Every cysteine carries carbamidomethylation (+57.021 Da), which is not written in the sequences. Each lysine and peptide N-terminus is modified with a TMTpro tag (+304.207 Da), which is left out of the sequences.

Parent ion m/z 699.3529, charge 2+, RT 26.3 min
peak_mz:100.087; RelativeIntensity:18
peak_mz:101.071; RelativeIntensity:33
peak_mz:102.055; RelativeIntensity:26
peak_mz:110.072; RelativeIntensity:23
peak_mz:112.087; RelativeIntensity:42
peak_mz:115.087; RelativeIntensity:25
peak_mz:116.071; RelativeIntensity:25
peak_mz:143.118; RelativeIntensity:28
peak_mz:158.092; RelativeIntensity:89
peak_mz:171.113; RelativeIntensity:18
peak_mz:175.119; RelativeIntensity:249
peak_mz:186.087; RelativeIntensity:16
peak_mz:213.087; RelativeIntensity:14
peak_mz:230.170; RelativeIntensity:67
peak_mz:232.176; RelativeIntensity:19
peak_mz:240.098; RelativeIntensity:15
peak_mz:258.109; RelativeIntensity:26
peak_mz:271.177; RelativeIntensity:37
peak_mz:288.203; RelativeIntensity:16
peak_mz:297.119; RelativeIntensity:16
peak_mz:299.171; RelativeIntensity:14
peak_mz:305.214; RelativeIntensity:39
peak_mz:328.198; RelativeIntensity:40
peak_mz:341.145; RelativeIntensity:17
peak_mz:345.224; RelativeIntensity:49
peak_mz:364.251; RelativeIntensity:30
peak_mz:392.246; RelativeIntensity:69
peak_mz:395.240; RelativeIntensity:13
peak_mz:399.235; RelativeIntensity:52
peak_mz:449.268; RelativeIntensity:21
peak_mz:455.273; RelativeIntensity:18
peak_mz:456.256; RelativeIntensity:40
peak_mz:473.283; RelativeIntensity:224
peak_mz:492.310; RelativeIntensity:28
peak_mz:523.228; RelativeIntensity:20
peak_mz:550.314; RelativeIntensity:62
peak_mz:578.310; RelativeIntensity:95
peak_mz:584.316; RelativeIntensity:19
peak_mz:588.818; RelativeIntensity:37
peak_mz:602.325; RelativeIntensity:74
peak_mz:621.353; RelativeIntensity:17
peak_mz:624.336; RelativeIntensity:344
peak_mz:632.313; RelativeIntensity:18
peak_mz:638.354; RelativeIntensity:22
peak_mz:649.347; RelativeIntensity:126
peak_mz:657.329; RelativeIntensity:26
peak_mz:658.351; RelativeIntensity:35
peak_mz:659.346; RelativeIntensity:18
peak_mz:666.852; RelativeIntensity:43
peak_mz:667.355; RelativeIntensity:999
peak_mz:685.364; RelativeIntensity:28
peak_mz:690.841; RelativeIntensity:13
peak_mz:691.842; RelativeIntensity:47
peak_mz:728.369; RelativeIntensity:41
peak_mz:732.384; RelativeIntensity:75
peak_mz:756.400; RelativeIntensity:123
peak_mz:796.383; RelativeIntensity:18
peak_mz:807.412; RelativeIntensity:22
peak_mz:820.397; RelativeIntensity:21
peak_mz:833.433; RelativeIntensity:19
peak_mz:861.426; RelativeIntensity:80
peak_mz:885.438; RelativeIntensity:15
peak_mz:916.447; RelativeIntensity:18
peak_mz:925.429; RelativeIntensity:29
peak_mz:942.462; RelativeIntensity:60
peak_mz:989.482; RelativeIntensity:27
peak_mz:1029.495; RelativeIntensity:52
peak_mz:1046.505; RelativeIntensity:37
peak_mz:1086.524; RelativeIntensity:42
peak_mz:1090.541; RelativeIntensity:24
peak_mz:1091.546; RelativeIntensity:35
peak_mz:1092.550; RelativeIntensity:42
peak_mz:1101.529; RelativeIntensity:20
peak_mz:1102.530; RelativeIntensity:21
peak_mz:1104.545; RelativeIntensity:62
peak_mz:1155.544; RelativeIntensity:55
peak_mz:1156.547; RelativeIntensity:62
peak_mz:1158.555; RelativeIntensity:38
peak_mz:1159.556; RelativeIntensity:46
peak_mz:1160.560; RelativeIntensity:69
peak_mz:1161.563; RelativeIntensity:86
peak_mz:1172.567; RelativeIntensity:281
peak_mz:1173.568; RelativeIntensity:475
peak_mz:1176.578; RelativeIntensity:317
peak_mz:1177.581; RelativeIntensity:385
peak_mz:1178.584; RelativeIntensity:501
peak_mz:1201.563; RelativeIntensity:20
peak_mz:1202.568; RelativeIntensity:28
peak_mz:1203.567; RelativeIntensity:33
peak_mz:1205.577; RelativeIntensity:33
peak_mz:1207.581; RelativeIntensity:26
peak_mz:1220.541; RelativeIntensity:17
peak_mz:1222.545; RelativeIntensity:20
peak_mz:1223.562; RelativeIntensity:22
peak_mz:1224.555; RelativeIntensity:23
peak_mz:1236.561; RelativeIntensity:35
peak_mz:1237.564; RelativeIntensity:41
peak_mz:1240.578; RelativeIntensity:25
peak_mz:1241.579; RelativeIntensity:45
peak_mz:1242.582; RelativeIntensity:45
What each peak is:
101.071: imm(Q)
102.055: imm(E)
112.087: imm(R-17)
158.092: y1-17
175.119: y1
271.177: y2-17
288.203: y2
305.214: intact tag
328.198: y3-17
345.224: y3
364.251: a1
392.246: b1
449.268: b2
455.273: y4-18
456.256: y4-17
473.283: y4
550.314: a3
578.310: b3
584.316: y5-18
602.325: y5
621.353: a4
649.347: b4
667.355: precursor-64^2
685.364: y6-64
690.841: precursor-17^2
732.384: b5-64
756.400: y7-64
796.383: b5
820.397: y7
861.426: b6-64
885.438: y8-64
925.429: b6
942.462: y9-64
989.482: b7-64
1046.505: b8-64
1205.577: b9-18
Sequences that fit:
* SGEAM[Oxidation]EQGLR (secure)
PTMs: oxidation on M5; Formula: C50[13C]7H97N15[15N]2O21S; Precursor mass error: -2.1 ppm; Cleavages seen: 9 of 9; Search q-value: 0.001; Observed mass: 1396.691 Da; Order taken from the database: none

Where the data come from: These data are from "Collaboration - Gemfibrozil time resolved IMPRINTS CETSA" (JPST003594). Species sampled: Homo sapiens. Sample details: strain: PC3; fraction: 17. The proteins had been digested by trypsin. Recorded with HCD fragmentation (instrument: Q Exactive).